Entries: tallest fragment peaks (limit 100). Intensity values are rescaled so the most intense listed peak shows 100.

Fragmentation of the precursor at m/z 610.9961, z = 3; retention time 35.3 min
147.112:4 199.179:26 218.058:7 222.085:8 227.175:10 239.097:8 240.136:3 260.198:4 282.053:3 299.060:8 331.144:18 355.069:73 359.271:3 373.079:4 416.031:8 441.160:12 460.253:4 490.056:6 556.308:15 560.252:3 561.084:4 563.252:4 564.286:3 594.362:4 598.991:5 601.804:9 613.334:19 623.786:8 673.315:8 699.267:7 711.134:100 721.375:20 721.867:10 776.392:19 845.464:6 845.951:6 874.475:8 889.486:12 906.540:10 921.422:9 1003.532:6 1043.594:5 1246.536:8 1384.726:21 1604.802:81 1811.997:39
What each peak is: 147.112 (y1 +K) | 260.198 (y2 +I) | 359.271 (y3 +V) | 906.540 (y8) | 1043.594 (y9 +H) | 1384.726 (y12 +PDE) | 721.375 (y13(2+) +G) | 1604.802 (y14 +Y) | 227.175 (b2 +LL) | 560.252 (b10-H2O(2+)) | 199.179 (a2)
Proposed sequence: LLYGPDEHPDHVVVIK
How sure: very high, 99%
Formula: C85H131N21O24 | Precursor mass error: -0.6 ppm | Explained intensity: 28% | Bonds covered: 8 of 15 | Protein: Inositol-3-phosphate synthase (Inos, O97477) | Order taken from the database: P5-E7, P9-V13

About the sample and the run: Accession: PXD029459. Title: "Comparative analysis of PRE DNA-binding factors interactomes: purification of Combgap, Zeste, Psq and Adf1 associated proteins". Species sampled: Drosophila melanogaster. The sample: strain: S2 cells; material: nuclear extract; extract: immunoprecipitation eluate. The protease used was trypsin. MS instrument: Orbitrap Fusion Lumos.